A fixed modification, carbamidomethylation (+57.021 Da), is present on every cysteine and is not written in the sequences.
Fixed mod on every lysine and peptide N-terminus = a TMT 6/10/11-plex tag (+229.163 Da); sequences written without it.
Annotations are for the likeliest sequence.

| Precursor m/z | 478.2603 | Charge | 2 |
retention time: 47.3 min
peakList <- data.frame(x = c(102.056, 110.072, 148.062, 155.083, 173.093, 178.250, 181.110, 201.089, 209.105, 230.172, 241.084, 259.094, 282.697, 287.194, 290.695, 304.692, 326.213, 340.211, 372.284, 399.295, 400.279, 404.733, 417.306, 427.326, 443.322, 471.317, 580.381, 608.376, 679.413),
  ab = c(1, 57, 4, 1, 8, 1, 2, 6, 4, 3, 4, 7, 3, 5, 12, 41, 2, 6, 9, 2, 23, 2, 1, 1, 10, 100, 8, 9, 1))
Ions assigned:
148.062	y1 +E
287.194	b1 +G
400.279	b2 +I
471.317	b3 +A
608.376	b4 +H
304.692	b4 2+
679.413	b5 +A
340.211	b5 2+
404.733	b6 2+ +E
259.094	y2-H2O
372.284	a2
443.322	a3
580.381	a4
173.093	internal-AE-CO
181.110	internal-AH-CO
201.089	internal-AE
209.105	internal-AH
102.056	E immonium
110.072	H immonium
230.172	whole tag
Assignment: GIAHAEE [98%]
Mods: only the fixed ones
Chemical formula: C38[13C]4H67N10[15N]O14
Calculated monoisotopic mass: 954.4973 Da
Share of listed intensity explained: 91%
Cleavages seen: 6 of 6
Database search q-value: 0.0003
Source protein: Citryl-CoA lyase (Dhaf_3086, B8G048)
Taxon: Desulfitobacterium hafniense
Peptide ends: one end was not made by the enzyme
Order taken from the database: none

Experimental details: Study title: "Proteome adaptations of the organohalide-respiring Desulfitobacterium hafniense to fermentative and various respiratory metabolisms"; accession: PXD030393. The sample was taken from Desulfitobacterium hafniense DCB-2. Recorded for this sample: strain: DCB-2; material: cells; extract: OFF-Gel peptide fraction; fraction: 02. Peptides were generated by digestion with trypsin. Precursors were fragmented using HCD; instrument: Orbitrap Fusion Lumos.